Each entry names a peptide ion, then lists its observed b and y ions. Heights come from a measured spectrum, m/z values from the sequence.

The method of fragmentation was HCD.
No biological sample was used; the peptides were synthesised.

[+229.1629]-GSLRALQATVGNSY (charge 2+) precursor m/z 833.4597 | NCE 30
<peaks>
699.407 100 b12++
742.923 59 b13++
564.340 57 b9++
613.875 57 b10++
642.385 44 b11++
269.113 34 y2
478.298 17 b7++
513.817 16 b8++
182.081 10 y1
1127.673 9 b9
955.589 8 b7
1226.742 8 b10
539.246 7 y5
827.530 7 b6
1026.626 7 b8
643.409 6 b4
287.192 5 b1
374.224 5 b2
383.156 5 y3
487.308 5 b3
440.178 4 y4
1283.763 4 b11
640.294 3 y6
714.446 3 b5
711.331 2 y7
1397.806 2 b12
839.389 1 y8
1179.612 1 y11
1379.728 1 y13
</peaks>

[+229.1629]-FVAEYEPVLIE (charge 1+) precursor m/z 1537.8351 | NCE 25
<peaks>
968.493 100 b6
1277.698 27 b9
839.450 25 b5
1164.614 22 b8
1390.782 22 b10
676.387 21 b4
547.344 9 b3
476.307 8 b2
570.350 8 y5
1065.545 5 b7
377.239 4 b1
699.392 1 y6
</peaks>

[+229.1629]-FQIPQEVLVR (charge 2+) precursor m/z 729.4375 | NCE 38
<peaks>
505.297 100 b2
618.381 92 b3
840.494 78 y7
175.119 49 y1
377.239 39 b1
486.340 28 y4
972.535 25 b6
1081.636 22 y9
953.578 15 y8
1071.604 14 b7
843.493 10 b5
1184.688 7 b8
274.187 6 y2
387.271 6 y3
1283.756 6 b9
615.382 4 y5
743.441 3 y6
420.751 1 y7++
715.434 1 b4
</peaks>

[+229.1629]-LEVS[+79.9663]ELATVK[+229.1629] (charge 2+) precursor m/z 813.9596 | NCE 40
<peaks>
376.276 100 y1
472.297 87 b2
343.254 57 b1
576.392 33 y3
647.429 27 y4
475.344 26 y2
571.365 20 b3
760.513 13 y5
889.556 7 y6
</peaks>

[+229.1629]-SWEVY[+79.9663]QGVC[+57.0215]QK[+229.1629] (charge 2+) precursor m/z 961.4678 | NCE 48
<peaks>
317.202 100 b1
632.324 90 b3
503.282 36 b2
376.276 32 y1
731.393 27 b4
664.365 19 y3
820.455 7 y5
763.433 3 y4
974.422 3 b5
948.513 2 y6
1102.481 1 b6
1159.502 1 b7
</peaks>

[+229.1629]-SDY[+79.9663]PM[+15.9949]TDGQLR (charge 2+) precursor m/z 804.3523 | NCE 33
<peaks>
473.283 100 y4
432.229 52 b2
675.259 24 b3
175.119 21 y1
1135.422 14 b7
317.202 10 b1
588.310 10 y5
1176.475 7 y9
933.446 6 y8
288.203 5 y2
689.358 5 y6
919.347 3 b5
1433.586 3 b10
416.262 2 y3
1320.502 2 b9
646.255 1 y10++
1192.443 1 b8
</peaks>

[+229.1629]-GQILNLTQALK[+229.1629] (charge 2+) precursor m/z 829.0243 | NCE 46
<peaks>
415.250 100 b2
528.334 44 b3
287.192 36 b1
376.276 35 y1
755.461 32 b5
641.418 24 b4
489.360 15 y2
560.397 11 y3
868.545 7 b6
789.503 5 y5
688.456 4 y4
969.593 4 b7
902.587 2 y6
1016.630 2 y7
1097.652 2 b8
</peaks>

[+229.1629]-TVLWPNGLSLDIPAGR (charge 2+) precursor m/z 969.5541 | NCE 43
<peaks>
513.314 100 y5
430.286 88 b2
331.218 69 b1
543.370 68 b3
400.230 39 y4
175.119 16 y1
729.450 13 b4
1209.659 12 y12
232.140 5 y2
628.341 4 y6
303.178 3 y3
828.457 3 y8
998.563 3 y10
741.425 2 y7
1395.738 2 y13
941.541 1 y9
997.567 1 b7
1508.822 1 y14
</peaks>

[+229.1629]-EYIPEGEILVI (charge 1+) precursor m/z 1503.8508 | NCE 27
<peaks>
635.360 100 b3
1372.756 61 b10
1273.688 51 b9
1160.604 39 b8
869.498 30 y8
1047.520 28 b7
522.276 22 b2
861.456 19 b5
359.213 7 b1
918.477 5 b6
982.582 3 y9
732.413 2 b4
1145.645 1 y10
</peaks>

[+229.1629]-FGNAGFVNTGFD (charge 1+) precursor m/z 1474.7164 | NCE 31
<peaks>
823.430 100 b6
922.498 71 b7
1036.541 49 b8
676.362 45 b5
548.303 44 b3
619.340 38 b4
377.239 19 b1
1137.589 19 b9
1194.610 18 b10
1341.679 16 b11
434.260 8 b2
</peaks>

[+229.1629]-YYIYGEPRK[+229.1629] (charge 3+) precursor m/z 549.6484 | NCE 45
<peaks>
556.297 100 b2
376.276 91 y1
393.234 79 b1
315.218 57 y3++
669.381 56 b3
629.430 14 y3
832.444 14 b4
889.466 13 b5
978.557 11 y6
1018.508 7 b6
1091.641 6 y7
627.856 5 y8++
815.494 5 y5
266.692 4 y2++
408.250 3 y5++
489.782 3 y6++
1254.704 3 y8
546.324 2 y7++
1115.561 2 b7
</peaks>

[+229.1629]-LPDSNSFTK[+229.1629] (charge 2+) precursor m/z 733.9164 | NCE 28
<peaks>
343.254 100 b1
1124.578 60 y8
555.334 30 b3
912.499 30 y6
562.793 10 y8++
</peaks>

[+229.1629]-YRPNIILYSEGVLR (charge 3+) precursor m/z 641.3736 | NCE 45
<peaks>
175.119 100 y1
550.345 49 b7++
444.293 48 y4
493.803 44 b6++
936.515 42 y8
823.431 41 y7
660.367 32 y6
380.719 30 b4++
437.261 21 b5++
393.234 19 b1
631.877 19 b8++
1049.599 18 y9
288.203 14 y2
873.514 13 b5
986.598 13 b6
675.393 12 b9++
760.430 11 b4
1373.779 11 y12
1099.682 10 b7
573.336 9 y5
549.335 8 b2
275.171 7 b2++
739.914 6 b10++
1162.683 5 y10
387.271 3 y3
646.387 3 b3
687.393 3 y12++
1262.746 3 b8
1276.726 3 y11
1349.778 2 b9
1478.820 2 b10
1535.842 2 b11
</peaks>